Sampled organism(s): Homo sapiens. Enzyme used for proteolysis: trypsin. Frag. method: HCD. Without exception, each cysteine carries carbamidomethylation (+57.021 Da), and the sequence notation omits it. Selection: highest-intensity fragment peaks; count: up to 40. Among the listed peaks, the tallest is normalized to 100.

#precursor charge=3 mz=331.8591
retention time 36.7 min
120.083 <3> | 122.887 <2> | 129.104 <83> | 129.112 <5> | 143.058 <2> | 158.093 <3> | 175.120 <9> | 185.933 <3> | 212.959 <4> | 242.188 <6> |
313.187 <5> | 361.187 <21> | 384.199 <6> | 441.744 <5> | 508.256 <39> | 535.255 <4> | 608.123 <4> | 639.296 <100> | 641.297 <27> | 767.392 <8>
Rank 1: ILKMFGER
Probability: 99%
Chemical formula: C45H76N12O11S
Bonds covered: 5 of 7
Species: Homo sapiens
Observed mass: 992.555 Da
Ion assignments: 639.296 y5+ | 508.256 y4+ | 361.187 y3+ | 175.120 y1+ | 767.392 y6+ | 384.199 y6++ | 242.188 internal LK | 158.093 y1-NH3+ | 120.083 F immonium